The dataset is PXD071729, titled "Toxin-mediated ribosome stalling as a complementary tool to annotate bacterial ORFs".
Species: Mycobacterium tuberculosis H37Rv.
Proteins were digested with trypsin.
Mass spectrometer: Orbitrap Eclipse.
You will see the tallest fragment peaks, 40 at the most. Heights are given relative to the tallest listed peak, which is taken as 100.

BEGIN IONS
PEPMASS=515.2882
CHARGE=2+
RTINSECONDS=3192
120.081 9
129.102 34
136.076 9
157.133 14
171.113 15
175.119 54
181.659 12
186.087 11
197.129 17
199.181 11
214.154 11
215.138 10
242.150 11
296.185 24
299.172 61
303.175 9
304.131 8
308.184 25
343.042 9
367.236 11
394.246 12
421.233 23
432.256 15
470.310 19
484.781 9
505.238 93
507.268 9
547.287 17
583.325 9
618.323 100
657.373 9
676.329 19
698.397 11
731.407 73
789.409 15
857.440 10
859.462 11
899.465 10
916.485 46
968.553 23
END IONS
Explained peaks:
- y1 +R, 175.119
- y4 +SQD, 505.238
- y5 +L, 618.323
- y6 +L, 731.407
- y7 +Q, 859.462
- y8 +G, 916.485
- b2 +LG, 171.113
- b3 +Q, 299.172
- y7-H2O(2+), 421.233
- y8-NH3, 899.465
- b4-H2O, 394.246
- GQ internal, 186.087
- QL-CO internal, 214.154
- QL internal, 242.150
Candidates:
#1 LGQLLSQDR (99%)
Modifications: none | Molecular formula: C43H76N14O15 | Calculated monoisotopic mass: 1028.5615 Da | Matched intensity: 59% | Backbone bonds with an ion: 6 of 8 | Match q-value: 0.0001 | Source protein: ATPase BagB (bagB, I6Y498) | Protein's organism: Mycobacterium tuberculosis | Precursor neutral mass: 1028.562 Da